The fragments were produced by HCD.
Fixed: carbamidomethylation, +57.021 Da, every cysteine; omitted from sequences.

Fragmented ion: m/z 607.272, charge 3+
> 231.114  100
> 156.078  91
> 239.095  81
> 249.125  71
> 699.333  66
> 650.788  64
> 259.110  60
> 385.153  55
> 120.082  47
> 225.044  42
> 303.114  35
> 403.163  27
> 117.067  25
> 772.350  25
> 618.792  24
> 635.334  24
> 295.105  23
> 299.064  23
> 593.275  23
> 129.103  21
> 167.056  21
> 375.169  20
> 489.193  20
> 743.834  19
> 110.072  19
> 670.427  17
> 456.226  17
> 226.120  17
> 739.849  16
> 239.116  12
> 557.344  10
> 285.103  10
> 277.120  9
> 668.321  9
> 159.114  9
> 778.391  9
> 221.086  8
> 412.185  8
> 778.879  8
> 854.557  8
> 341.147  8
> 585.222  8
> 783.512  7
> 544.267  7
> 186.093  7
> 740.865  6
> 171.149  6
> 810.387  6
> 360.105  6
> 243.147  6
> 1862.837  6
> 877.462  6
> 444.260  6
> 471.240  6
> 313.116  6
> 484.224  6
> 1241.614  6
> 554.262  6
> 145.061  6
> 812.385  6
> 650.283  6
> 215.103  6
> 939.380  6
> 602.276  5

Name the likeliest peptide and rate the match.
EFGSVDDENKPIWM(+15.99)H (confidence 0.90)

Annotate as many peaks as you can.
156.078 -> y1+, 303.114 -> y2+, 489.193 -> y3+, 602.276 -> y4+, 699.333 -> y5+, 471.240 -> y7++, 593.275 -> y9++, 650.788 -> y10++, 743.834 -> y12++, 772.350 -> y13++, 277.120 -> b2+, 239.116 -> y2-CH4SO+, 285.103 -> y2-H2O+, 635.334 -> y5-CH4SO+, 618.792 -> y10-CH4SO++, 259.110 -> b2-H2O+, 403.163 -> b4-H2O+, 249.125 -> a2+, 117.067 -> int GS-CO, 145.061 -> int GS, 215.103 -> int VD, 243.147 -> int NK, 360.105 -> int DDE, 110.072 -> immonium H, 120.082 -> immonium F

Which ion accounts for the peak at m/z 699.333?
m/z 699.333 = y5+; the last 5 residues (PIWMH), charge 1+.

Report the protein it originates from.
Kinesin light chain 1 (KLC1, Q07866), residues 415 to 429.